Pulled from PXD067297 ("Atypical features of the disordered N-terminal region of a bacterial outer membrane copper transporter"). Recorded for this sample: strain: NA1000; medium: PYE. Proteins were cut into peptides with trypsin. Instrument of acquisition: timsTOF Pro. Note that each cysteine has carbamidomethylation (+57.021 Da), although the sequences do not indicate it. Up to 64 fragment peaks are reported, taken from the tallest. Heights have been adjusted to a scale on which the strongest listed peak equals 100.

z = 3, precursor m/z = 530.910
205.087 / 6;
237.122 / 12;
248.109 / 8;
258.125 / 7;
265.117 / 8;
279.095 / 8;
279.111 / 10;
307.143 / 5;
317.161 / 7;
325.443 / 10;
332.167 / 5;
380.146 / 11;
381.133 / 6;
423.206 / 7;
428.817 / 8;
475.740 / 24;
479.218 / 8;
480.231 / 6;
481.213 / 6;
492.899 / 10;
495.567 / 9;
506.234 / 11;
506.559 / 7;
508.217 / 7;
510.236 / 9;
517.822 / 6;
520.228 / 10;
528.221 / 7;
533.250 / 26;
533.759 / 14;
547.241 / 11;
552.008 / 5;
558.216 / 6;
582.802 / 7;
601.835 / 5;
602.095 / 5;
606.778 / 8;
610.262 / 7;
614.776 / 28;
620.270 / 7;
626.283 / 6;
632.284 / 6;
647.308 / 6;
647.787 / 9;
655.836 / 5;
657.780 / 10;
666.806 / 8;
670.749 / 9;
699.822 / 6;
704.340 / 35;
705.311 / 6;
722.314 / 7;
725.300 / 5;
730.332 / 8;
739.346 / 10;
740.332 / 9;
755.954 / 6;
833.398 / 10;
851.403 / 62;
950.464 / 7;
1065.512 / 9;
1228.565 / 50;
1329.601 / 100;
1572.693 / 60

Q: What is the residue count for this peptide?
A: The peptide is 14 residues long.

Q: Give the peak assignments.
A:
  647.31 y5
  704.34 y6
  851.40 y7
  950.46 y8
  475.74 y8^2+
  1065.51 y9
  533.25 y9^2+
  1228.57 y10
  614.78 y10^2+
  492.90 y12^3+
  740.33 b7
  1329.60 b12
  833.40 y7-18
  730.33 y12-17^2+
  508.22 b5-18
  722.31 b7-18
  237.12 TY-28 internal
  265.12 TY internal
  380.15 TYD internal
  479.22 TYDV internal

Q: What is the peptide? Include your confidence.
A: GGFTYDVFGDRNDK [99%]